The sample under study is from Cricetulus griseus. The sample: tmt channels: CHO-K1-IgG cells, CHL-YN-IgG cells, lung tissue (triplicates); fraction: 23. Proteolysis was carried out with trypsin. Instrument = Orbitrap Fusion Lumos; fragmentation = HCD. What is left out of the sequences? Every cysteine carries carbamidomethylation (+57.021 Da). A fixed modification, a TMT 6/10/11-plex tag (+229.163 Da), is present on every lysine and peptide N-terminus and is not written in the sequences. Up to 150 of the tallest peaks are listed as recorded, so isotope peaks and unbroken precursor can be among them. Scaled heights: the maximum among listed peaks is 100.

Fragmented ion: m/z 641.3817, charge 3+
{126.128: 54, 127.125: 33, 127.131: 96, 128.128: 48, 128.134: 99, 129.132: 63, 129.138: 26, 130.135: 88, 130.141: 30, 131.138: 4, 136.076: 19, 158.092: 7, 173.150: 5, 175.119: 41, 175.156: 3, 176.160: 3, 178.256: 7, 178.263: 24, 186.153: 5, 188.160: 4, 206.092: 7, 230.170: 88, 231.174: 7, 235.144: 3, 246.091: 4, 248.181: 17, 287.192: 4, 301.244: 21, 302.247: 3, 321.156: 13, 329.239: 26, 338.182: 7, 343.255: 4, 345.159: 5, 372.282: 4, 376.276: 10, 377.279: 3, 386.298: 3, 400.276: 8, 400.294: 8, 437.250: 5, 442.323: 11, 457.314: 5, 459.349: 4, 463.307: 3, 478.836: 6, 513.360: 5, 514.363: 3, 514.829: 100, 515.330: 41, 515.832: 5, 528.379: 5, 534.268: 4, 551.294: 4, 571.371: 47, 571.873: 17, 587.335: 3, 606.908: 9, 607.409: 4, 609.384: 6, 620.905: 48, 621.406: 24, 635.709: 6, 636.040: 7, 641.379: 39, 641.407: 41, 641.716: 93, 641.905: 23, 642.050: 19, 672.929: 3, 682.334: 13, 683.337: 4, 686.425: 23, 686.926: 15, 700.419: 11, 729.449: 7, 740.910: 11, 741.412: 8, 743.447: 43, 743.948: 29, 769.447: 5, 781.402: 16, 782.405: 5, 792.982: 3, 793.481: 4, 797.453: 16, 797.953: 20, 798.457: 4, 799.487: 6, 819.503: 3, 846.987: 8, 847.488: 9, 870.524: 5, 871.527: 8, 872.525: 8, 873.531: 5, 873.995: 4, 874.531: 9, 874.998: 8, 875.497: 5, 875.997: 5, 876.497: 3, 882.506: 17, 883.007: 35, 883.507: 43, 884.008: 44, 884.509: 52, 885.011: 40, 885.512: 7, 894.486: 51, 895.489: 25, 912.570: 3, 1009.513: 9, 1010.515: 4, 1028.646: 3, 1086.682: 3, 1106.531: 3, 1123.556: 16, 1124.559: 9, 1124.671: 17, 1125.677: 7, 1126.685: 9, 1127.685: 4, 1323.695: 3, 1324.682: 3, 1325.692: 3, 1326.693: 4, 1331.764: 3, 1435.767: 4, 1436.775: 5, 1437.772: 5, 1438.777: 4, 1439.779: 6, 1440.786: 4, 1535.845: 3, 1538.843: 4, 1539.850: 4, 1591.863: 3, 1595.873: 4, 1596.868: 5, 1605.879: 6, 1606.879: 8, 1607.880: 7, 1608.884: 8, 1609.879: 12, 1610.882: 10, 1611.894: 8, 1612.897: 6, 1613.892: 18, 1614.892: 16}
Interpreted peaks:
- tag reporter, 126.128
- tag reporter, 127.125
- tag reporter, 127.131
- tag reporter, 128.128
- tag reporter, 128.134
- tag reporter, 129.132
- tag reporter, 129.138
- tag reporter, 130.135
- tag reporter, 130.141
- tag reporter, 131.138
- immonium Y, 136.076
- y1-NH3, 158.092
- y1, 175.119
- intact tag, 230.170
- intact tag isotope, 231.174
- int(MN), 246.091
- a1, 301.244
- a1 isotope, 302.247
- y2-NH3, 321.156
- b1, 329.239
- y2, 338.182
- int(VMN), 345.159
- b3 2+, 400.294
- y3, 437.250
- b2, 442.323
- b4 2+, 457.314
- b5 2+, 514.829
- b5 2+ isotope, 515.330
- b5 2+ 2nd isotope, 515.832
- y4-NH3, 534.268
- y4, 551.294
- b6 2+, 571.371
- b6 2+ isotope, 571.873
- int(KND), 587.335
- b7 2+, 620.905
- b7 2+ isotope, 621.406
- precursor-NH3 3+, 635.709
- precursor-NH3 3+ isotope, 636.040
- precursor 3+, 641.379
- y5, 682.334
- y5 isotope, 683.337
- b8 2+, 686.425
- b8 2+ isotope, 686.926
- int(LKND), 700.419
- y10 2+, 740.910
- y10 2+ isotope, 741.412
- b9 2+, 743.447
- b9 2+ isotope, 743.948
- y6, 781.402
- y6 isotope, 782.405
- b10 2+, 792.982
- b10 2+ isotope, 793.481
- y11 2+, 797.453
- y11 2+ isotope, 797.953
- y11 2+ 2nd isotope, 798.457
- y7, 894.486
- y7 isotope, 895.489
- y8, 1009.513
- y8 isotope, 1010.515
- b5, 1028.646
- y9-NH3, 1106.531
- y9, 1123.556
- y9 isotope, 1124.559
Possible sequences:
1. VLKNDLVMNVYR (99%)
Modified residues: only the fixed ones
Molecular formula: C81[13C]8H150N20[15N]2O22S
Matched intensity: 63%
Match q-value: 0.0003
Precursor neutral mass: 1921.123 Da
Order taken from the database: none